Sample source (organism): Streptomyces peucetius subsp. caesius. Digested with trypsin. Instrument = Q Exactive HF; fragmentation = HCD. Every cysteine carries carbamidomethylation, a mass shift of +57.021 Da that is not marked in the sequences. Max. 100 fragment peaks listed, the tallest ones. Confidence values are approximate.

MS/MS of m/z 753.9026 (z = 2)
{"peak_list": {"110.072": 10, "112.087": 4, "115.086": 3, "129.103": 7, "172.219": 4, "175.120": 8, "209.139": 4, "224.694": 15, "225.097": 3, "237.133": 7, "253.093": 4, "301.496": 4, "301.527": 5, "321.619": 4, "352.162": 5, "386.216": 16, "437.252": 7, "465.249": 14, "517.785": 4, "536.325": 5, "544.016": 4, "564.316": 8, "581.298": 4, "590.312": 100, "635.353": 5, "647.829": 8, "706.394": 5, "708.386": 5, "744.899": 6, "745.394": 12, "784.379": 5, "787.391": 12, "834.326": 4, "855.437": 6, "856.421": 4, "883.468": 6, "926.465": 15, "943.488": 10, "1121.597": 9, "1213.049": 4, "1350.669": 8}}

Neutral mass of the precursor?
1505.791 Da, obtained as 2 × (m/z − 1.00728).

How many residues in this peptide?
A total of 14 residues.

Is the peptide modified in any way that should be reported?
No, none.

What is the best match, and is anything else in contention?
VLDHVAACVRPGGR
Match probability: 99%

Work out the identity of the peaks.
110.072 -> imm H; 112.087 -> imm R-NH3; 175.120 -> y1; 209.139 -> internal-HV-CO; 225.097 -> internal-DH-CO; 237.133 -> internal-HV; 253.093 -> internal-DH; 352.162 -> internal-DHV; 386.216 -> y4; 437.252 -> a4; 465.249 -> b4; 536.325 -> a5; 564.316 -> b5; 590.312 -> y11++; 635.353 -> b6; 647.829 -> y12++; 706.394 -> b7; 744.899 -> parent-H2O++; 745.394 -> parent-NH3++; 784.379 -> y7-NH3; 855.437 -> y8-NH3; 926.465 -> y9-NH3; 943.488 -> y9; 1121.597 -> b10

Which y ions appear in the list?
y1, y4, y9, y11 and y12.

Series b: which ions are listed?
b4, b5, b6, b7 and b10.

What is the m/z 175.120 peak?
The ion y1 gives the peak at m/z 175.120; it corresponds to the last residue (R), charge 1+.

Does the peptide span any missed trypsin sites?
No.